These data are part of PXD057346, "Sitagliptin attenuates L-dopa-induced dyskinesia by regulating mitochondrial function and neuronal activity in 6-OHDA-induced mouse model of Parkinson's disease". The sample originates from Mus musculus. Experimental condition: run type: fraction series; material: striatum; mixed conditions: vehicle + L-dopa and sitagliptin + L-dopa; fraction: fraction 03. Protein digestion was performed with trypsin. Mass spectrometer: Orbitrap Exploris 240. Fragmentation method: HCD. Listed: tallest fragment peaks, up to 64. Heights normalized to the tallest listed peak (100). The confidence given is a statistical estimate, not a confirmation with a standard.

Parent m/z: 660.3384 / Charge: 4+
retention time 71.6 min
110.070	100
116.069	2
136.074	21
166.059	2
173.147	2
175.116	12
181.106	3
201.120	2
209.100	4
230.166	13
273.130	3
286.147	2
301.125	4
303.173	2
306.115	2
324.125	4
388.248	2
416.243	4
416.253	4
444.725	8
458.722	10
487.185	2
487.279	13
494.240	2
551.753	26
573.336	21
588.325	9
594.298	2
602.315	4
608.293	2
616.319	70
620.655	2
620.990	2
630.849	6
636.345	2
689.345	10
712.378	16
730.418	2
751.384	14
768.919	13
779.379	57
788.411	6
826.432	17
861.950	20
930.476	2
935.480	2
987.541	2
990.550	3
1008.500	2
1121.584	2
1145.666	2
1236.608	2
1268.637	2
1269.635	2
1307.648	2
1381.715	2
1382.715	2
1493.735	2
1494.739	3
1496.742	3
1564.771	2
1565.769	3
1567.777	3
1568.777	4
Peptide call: (+229.16)-WAEYHADIYDK(+229.16)VSGELQR
Confidence: 0.99
Molecular formula: C114[13C]8H182N28[15N]2O35
Calculated mass: 2637.3593 Da
Precursor error: -13.2 ppm
Intensity explained: 89%
Protein's organism: Mus musculus
Measured neutral mass: 2637.324 Da
Order not fixed by the main ion series: G14-E15
Peak annotations:
imm. H 110.070
imm. Y 136.074
y1 175.116
HA-CO internal 181.106
HA internal 209.100
tag ion 230.166
YH-CO internal 273.130
y2-NH3 286.147
YH internal 301.125
y2 303.173
HAD internal 324.125
a1 388.248
b1 416.243
y3 416.253
b5++ 458.722
YHAD internal 487.185
b2 487.279
b6++ 494.240
b7++ 551.753
y8++ 573.336
a3 588.325
y5 602.315
b8++ 608.293
b3 616.319
y14+++ 620.655
y14+++ M+1 620.990
y9++ 630.849
YDK(+229.16) internal 636.345
y6 689.345
y10++ 712.378
a4 751.384
y11++ 768.919
b4 779.379
y7 788.411
y12++ 826.432
y13++ 861.950
y14++ 930.476
y8 1145.666